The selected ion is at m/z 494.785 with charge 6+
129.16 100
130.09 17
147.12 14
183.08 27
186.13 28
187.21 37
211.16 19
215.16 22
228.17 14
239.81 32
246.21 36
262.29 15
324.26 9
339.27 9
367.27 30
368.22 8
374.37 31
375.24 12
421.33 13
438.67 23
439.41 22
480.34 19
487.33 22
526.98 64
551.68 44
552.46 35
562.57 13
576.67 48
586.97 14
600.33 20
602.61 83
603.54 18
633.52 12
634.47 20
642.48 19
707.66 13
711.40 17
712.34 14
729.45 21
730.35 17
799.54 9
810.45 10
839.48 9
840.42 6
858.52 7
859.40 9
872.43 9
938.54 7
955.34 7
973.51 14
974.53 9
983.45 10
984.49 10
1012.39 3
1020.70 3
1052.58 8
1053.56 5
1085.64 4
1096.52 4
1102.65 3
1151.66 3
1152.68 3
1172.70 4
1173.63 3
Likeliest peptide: VKPLLQVTRQEEELQAKDEELLKVK
Conf.: 99%
Mods: none | Calculated mass: 2962.6703 Da | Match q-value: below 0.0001 | Protein match: Myosin-10 (Myh10, Q61879) | Protein's organism: Mus musculus | Observed mass: 2962.666 Da
Explained peaks:
129.16: y1-H2O
147.12: y1
211.16: b2-NH3
228.17: b2
246.21: y2
374.37: y3
421.33: b4-NH3
487.33: y4
551.68: y9^2+ or b5
586.97: y10^2+
600.33: y5
707.66: y12^2+
711.40: b12^2+ or y6-H2O
729.45: y6
858.52: y7
973.51: y8
974.53: y8 isotope
1172.70: y10
1173.63: y10 isotope

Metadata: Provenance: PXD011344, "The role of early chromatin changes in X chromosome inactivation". The sample was sourced from Mus musculus. Conditions of this sample: strain: TX1072 female embryonic stem cell line or derived clone; material: embryonic stem cell nuclear extract; extract: anti-FLAG immunoprecipitation, on-bead digest. Digest: trypsin. Fragmentation was carried out by HCD, with Orbitrap Fusion as the instrument. Fragment masses are of low resolution, good to about 0.5 m/z.